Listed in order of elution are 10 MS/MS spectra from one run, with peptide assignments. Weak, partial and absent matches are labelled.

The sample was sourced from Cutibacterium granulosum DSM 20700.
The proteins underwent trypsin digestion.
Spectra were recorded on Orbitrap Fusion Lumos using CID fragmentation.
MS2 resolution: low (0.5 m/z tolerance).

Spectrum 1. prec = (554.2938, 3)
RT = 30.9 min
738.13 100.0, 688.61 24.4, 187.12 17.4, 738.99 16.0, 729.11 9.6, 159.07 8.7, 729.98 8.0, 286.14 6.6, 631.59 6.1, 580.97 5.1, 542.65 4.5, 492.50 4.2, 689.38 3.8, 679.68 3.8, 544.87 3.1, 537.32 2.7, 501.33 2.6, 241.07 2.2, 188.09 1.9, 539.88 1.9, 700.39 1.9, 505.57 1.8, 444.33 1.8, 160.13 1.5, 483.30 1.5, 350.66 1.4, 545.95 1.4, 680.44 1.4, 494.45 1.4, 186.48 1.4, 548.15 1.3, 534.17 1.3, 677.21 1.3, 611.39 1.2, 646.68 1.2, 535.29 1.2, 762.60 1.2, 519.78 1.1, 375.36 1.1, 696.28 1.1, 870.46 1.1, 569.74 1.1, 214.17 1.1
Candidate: SVVNTSYQGNIHLTK - 90%
Modified residues: none
Elemental formula: C72H117N21O24
Precursor mass error: +0.9 ppm
Intensity explained: 71%
Assigned peaks:
* 159.07 = a2
* 187.12 = b2
* 286.14 = b3
* 492.50 = y13+++
* 501.33 = b5
* 537.32 = y9++
* 580.97 = y10++
* 631.59 = y11++
* 688.61 = y12++
* 729.11 = y13-H2O++
* 738.13 = y13++

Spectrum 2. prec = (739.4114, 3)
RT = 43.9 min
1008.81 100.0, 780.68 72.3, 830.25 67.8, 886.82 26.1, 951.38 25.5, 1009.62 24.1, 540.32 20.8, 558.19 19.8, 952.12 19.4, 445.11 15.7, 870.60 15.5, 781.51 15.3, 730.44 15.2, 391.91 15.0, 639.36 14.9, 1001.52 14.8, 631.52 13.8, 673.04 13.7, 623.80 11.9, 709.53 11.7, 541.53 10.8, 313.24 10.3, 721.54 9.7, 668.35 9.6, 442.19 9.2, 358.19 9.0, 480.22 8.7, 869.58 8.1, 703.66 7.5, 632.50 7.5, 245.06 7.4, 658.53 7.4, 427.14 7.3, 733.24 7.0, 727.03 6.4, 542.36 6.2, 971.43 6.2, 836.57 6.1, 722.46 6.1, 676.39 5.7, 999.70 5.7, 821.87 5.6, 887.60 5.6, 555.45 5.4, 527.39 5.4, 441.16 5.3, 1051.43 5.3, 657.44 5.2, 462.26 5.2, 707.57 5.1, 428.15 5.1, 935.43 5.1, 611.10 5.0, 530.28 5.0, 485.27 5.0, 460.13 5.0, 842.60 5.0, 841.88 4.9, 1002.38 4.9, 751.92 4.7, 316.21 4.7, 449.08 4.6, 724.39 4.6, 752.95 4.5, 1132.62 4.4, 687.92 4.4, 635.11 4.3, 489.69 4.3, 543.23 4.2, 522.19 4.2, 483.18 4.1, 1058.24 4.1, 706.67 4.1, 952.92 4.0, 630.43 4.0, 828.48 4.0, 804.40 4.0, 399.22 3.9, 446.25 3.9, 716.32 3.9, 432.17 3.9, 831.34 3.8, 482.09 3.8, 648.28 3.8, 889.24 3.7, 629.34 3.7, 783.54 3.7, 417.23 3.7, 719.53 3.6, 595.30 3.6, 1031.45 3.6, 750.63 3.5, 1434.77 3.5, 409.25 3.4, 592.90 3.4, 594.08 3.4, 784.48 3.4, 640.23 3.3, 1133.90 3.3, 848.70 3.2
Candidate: TVDEIVGQQHLLTPGSPLRR - 99%
Modified residues: none
Elemental formula: C96H162N30O30
Precursor mass error: +2.3 ppm
Intensity explained: 49%
Assigned peaks:
* 313.24 = y2-H2O
* 316.21 = b3
* 391.91 = y7++
* 442.19 = y8++
* 445.11 = b4
* 446.25 = b4 M+1
* 540.32 = b5-H2O
* 555.45 = y10++
* 558.19 = b5
* 623.80 = y11++
* 639.36 = b6-H2O
* 640.23 = b6-H2O M+1
* 668.35 = y6-NH3
* 673.04 = y18+++
* 687.92 = y12++
* 751.92 = y13++
* 780.68 = y14++
* 830.25 = y15++
* 886.82 = b17++ or y16++
* 951.38 = y17++
* 1008.81 = y18++
* 1058.24 = y19++
* 1434.77 = b13

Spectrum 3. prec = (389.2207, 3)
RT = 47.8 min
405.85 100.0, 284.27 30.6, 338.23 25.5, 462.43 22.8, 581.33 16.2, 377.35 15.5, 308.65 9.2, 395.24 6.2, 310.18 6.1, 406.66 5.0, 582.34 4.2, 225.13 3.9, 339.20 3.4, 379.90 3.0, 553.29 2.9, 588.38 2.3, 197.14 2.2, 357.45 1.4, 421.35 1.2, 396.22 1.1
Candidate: ELLGWAHALR - 90%
Modified residues: none
Elemental formula: C54H84N16O13
Precursor mass error: -0.1 ppm
Intensity explained: 87%
Assigned peaks:
* 225.13 = b2-H2O
* 284.27 = y5++
* 308.65 = y8+++
* 338.23 = b3-H2O
* 377.35 = y6++
* 405.85 = y7++
* 462.43 = y8++
* 581.33 = b5-H2O
* 582.34 = b5-H2O M+1

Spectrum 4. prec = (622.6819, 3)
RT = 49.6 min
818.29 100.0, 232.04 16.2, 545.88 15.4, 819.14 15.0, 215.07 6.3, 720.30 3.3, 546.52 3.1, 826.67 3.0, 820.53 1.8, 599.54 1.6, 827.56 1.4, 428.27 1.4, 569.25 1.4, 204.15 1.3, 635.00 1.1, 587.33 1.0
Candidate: AC(cam)PVGIPLAAVATVNKER - 60%
Assigned peaks:
* 232.04 = b2
* 545.88 = y16+++
* 546.52 = y4
* 720.30 = y14++
* 818.29 = y16++

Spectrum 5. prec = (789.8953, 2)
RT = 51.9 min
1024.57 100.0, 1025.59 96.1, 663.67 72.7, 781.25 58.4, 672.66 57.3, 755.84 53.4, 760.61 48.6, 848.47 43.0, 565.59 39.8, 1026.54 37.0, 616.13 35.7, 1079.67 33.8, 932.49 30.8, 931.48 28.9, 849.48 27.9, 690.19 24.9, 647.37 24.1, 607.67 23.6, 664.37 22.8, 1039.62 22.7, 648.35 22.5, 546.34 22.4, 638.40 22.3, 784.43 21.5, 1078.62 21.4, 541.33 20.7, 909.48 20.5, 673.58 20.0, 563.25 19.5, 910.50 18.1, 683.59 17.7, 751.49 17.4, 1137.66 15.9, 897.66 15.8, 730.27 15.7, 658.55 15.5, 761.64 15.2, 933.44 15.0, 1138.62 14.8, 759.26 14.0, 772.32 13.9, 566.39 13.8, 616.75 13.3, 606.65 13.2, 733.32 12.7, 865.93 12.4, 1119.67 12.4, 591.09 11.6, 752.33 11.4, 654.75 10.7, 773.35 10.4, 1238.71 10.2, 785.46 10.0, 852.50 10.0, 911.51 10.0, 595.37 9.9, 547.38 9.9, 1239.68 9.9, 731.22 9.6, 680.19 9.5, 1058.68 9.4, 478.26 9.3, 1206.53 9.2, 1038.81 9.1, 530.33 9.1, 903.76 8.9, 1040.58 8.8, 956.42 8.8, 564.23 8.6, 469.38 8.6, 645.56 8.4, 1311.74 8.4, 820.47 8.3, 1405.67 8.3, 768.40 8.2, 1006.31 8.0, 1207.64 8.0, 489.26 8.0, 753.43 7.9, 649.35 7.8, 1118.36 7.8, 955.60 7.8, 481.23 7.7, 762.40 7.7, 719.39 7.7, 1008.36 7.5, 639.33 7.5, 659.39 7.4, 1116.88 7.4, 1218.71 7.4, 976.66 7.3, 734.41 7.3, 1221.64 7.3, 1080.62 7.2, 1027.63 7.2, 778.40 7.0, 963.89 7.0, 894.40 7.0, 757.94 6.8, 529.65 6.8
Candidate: SLATQFFHTGQWR - 90%
Modified residues: none
Elemental formula: C73H103N21O19
Precursor mass error: +1.4 ppm
Intensity explained: 16%
Assigned peaks:
* 489.26 = y3
* 546.34 = y4
* 547.38 = y4 M+1
* 647.37 = y5
* 778.40 = b7-NH3
* 781.25 = p-H2O++
* 784.43 = y6
* 785.46 = y6 M+1
* 931.48 = y7
* 932.49 = b8
* 933.44 = b8 M+1
* 1078.62 = y8
* 1206.53 = y9
* 1207.64 = y9 M+1
* 1218.71 = b11

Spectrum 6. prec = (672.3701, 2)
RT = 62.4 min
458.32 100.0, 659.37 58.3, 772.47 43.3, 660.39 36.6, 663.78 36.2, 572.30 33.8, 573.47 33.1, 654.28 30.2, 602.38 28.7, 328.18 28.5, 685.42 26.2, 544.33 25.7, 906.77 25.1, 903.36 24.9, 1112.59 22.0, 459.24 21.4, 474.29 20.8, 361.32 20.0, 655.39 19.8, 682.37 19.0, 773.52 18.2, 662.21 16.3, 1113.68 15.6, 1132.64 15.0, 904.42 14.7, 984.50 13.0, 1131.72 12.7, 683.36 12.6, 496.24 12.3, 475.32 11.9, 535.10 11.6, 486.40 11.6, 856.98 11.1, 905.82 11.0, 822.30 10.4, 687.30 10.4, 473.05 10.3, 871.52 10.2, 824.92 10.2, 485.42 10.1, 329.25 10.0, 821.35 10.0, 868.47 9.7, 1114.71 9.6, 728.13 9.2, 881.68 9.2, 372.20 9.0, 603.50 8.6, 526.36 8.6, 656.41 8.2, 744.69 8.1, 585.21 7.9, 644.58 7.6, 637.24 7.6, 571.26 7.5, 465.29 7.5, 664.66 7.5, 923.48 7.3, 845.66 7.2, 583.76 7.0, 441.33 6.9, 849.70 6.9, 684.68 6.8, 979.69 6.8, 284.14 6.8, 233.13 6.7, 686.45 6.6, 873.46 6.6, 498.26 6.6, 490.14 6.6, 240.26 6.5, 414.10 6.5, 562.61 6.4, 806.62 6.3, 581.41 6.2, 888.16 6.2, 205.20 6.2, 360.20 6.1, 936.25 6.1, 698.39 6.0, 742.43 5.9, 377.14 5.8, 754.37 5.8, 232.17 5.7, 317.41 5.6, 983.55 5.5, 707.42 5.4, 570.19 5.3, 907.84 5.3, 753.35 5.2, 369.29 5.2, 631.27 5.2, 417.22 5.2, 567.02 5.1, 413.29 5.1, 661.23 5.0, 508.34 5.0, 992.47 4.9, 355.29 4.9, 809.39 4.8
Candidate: IVDLMIGQLEGR - 99%
Modified residues: none
Elemental formula: C58H102N16O18S
Precursor mass error: -1.7 ppm
Intensity explained: 37%
Assigned peaks:
* 232.17 = y2
* 328.18 = b3
* 361.32 = y3
* 413.29 = a4
* 441.33 = b4
* 474.29 = y4
* 544.33 = a5
* 572.30 = b5
* 602.38 = y5
* 603.50 = y5 M+1
* 659.37 = y6
* 663.78 = p-H2O++
* 685.42 = b6
* 686.45 = b6 M+1
* 742.43 = b7
* 754.37 = y7-H2O
* 772.47 = y7
* 773.52 = y7 M+1
* 903.36 = y8
* 904.42 = y8 M+1
* 983.55 = b9
* 1112.59 = b10
* 1113.68 = b10 M+1
* 1131.72 = y10

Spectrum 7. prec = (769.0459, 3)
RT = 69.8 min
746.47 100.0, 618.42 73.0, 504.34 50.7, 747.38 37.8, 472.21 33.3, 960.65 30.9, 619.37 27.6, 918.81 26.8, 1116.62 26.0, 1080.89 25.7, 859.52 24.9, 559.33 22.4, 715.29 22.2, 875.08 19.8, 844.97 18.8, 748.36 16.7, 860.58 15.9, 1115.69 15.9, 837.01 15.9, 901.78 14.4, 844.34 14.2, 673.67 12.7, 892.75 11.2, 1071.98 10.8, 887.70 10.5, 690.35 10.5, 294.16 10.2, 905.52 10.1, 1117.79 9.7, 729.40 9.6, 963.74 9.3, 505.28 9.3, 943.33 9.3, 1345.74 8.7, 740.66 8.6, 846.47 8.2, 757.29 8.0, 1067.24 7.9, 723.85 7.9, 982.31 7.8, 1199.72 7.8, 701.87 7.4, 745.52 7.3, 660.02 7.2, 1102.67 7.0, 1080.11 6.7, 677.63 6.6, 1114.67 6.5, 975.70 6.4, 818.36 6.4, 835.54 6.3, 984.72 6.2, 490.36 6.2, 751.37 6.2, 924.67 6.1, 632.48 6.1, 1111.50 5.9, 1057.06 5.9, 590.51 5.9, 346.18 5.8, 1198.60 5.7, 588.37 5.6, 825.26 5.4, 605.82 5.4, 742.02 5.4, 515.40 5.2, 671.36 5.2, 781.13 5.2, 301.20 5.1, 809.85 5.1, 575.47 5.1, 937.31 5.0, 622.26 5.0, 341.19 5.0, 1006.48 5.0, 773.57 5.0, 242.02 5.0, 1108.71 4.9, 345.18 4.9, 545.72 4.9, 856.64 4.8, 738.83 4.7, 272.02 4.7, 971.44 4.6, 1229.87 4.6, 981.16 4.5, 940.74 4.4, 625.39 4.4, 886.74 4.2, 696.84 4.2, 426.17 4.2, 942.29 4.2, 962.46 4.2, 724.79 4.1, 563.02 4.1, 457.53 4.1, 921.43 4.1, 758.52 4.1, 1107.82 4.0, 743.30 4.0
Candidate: MEDNLHELSEFTLQNPIFK - 99%
Modified residues: none
Elemental formula: C103H157N25O33S
Precursor mass error: +2.7 ppm
Intensity explained: 46%
Assigned peaks:
* 294.16 = y2
* 472.21 = b4-H2O
* 504.34 = y4
* 505.28 = y4 M+1
* 618.42 = y5
* 619.37 = y5 M+1
* 673.67 = b11++
* 715.29 = b12-NH3++ or b12-H2O++
* 723.85 = b12++
* 729.40 = y6-NH3
* 746.47 = y6
* 747.38 = y6 M+1
* 844.34 = b14++
* 859.52 = y7
* 860.58 = y7 M+1
* 901.78 = b15++
* 960.65 = y8
* 1006.48 = b17++
* 1080.11 = b18++
* 1198.60 = b10
* 1345.74 = b11

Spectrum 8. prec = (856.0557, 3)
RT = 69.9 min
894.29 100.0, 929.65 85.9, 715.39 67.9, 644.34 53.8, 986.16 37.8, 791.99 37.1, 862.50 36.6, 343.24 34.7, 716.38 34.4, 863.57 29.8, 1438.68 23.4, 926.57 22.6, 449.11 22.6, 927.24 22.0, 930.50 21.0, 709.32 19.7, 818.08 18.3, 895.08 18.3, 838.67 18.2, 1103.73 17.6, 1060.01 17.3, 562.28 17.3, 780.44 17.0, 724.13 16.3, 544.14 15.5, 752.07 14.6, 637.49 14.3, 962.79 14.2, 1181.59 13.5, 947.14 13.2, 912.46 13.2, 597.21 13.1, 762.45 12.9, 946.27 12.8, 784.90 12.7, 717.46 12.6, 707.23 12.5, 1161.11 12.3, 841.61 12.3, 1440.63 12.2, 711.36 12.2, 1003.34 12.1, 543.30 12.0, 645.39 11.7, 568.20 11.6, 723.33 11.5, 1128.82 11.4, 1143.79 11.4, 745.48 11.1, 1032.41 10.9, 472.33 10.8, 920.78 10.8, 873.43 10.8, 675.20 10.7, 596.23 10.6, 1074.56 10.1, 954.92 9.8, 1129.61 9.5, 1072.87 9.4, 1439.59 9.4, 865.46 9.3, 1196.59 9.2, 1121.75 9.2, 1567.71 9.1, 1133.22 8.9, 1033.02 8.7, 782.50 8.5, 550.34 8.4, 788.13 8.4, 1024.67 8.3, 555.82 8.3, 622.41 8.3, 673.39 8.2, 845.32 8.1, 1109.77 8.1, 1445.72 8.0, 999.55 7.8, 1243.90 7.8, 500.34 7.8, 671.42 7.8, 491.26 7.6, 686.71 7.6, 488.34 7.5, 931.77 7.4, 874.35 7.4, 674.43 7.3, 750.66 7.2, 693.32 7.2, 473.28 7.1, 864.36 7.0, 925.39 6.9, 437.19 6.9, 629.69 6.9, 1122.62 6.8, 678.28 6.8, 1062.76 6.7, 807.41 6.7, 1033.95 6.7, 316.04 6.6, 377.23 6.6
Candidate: GFEDFLAGFHAMDEHFATAEPAR - 99%
Modified residues: none
Elemental formula: C116H160N30O35S
Precursor mass error: +2.7 ppm
Intensity explained: 50%
Assigned peaks:
* 343.24 = y3
* 449.11 = b4
* 472.33 = y4
* 500.34 = y9++
* 543.30 = y5
* 596.23 = b5
* 622.41 = y11++
* 644.34 = y6
* 645.39 = y6 M+1
* 709.32 = b6
* 715.39 = y7
* 716.38 = y7 M+1
* 723.33 = y13++
* 780.44 = b7
* 791.99 = y14++
* 862.50 = y8
* 865.46 = y15++
* 894.29 = y16++
* 926.57 = b16++
* 929.65 = y17++
* 986.16 = y18++
* 999.55 = y9
* 1103.73 = b20-H2O++
* 1161.11 = b21++
* 1181.59 = y21++
* 1196.59 = b22++
* 1438.68 = b13
* 1439.59 = b13 M+1
* 1445.72 = y13
* 1567.71 = b14

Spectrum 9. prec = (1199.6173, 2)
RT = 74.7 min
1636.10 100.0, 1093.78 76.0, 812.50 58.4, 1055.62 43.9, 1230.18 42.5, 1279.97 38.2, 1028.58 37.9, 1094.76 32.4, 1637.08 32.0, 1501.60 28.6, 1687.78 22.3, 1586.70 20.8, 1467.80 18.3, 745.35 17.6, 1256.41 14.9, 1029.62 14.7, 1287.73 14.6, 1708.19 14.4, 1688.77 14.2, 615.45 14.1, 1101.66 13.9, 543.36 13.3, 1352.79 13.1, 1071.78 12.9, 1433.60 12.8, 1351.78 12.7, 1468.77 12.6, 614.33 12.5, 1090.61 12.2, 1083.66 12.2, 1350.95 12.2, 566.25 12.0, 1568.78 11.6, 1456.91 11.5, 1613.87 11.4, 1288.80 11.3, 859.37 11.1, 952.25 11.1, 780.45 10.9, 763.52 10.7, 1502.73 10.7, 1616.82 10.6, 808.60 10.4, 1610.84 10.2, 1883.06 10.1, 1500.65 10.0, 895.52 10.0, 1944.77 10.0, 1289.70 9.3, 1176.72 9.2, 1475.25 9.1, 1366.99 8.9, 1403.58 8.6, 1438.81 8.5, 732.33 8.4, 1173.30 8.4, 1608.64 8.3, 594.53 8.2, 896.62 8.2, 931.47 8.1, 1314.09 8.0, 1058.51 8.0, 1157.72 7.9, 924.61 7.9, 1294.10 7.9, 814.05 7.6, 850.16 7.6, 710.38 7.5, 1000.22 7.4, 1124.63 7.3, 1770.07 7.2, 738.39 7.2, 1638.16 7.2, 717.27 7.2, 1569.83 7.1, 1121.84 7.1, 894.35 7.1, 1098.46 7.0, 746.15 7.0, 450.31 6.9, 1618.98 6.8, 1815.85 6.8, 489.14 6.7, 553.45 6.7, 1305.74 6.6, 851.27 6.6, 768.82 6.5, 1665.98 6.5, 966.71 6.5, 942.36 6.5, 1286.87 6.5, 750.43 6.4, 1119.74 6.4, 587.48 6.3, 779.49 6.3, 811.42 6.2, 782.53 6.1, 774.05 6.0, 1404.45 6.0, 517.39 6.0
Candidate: SAMLAMSAPATSWPALPVVDVAGR - 90%
Modified residues: none
Elemental formula: C106H172N28O31S2
Precursor mass error: +0.7 ppm
Intensity explained: 40%
Assigned peaks:
* 517.39 = y5
* 587.48 = b6-H2O
* 745.35 = b8-H2O
* 746.15 = b8-H2O M+1
* 763.52 = b8
* 812.50 = y8
* 931.47 = b10
* 1093.78 = y11
* 1094.76 = y11 M+1
* 1101.66 = b12-H2O
* 1119.74 = b12
* 1279.97 = y12
* 1287.73 = b13-H2O
* 1288.80 = b13-H2O M+1
* 1305.74 = b13
* 1366.99 = y13
* 1467.80 = y14
* 1468.77 = y14 M+1
* 1568.78 = b16-H2O
* 1569.83 = b16-H2O M+1
* 1586.70 = b16
* 1618.98 = y16-NH3
* 1636.10 = y16
* 1637.08 = y16 M+1
* 1665.98 = b17-H2O

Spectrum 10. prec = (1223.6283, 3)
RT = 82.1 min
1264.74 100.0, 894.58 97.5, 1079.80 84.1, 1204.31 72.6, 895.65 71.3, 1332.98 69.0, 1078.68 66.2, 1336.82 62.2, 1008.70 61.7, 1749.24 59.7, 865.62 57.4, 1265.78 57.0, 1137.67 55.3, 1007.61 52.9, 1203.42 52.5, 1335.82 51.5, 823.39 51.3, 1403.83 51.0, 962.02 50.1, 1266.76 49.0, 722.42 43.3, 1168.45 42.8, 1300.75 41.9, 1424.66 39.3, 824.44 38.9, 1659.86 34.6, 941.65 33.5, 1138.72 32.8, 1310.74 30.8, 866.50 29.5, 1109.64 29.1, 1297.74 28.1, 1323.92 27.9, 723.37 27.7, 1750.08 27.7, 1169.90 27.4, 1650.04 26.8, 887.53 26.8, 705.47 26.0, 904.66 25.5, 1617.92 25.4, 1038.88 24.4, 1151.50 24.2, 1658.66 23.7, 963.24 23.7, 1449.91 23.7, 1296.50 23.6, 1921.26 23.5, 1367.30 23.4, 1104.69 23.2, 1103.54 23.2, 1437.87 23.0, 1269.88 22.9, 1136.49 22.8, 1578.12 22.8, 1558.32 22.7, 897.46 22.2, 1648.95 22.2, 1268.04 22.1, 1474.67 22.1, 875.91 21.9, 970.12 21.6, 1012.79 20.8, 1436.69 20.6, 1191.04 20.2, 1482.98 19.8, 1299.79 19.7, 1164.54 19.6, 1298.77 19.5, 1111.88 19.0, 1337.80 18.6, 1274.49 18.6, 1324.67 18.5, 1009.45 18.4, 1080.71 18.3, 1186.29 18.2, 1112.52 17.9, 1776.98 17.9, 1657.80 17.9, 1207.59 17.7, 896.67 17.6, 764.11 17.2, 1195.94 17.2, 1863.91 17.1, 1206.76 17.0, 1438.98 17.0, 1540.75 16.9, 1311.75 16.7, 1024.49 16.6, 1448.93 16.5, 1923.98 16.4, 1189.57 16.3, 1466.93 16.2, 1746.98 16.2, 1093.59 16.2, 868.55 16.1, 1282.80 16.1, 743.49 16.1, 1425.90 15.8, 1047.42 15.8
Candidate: NARPIVVDATVYHNAGAGDVAELAWAIATGVEYVR - 90%
Modified residues: none
Elemental formula: C164H254N46O50
Precursor mass error: -3.2 ppm
Intensity explained: 30%
Assigned peaks:
* 705.47 = y6-NH3
* 722.42 = y6
* 823.39 = y7
* 865.62 = b8
* 866.50 = b8 M+1
* 894.58 = y8
* 895.65 = y8 M+1
* 1007.61 = y9
* 1078.68 = y10
* 1203.42 = b24++
* 1264.74 = y11
* 1265.78 = y11 M+1
* 1282.80 = b12-NH3
* 1296.50 = b25++
* 1299.79 = b12
* 1335.82 = y12
* 1367.30 = y26++
* 1448.93 = y13
* 1474.67 = b29++
* 1648.95 = y15
* 1650.04 = y15 M+1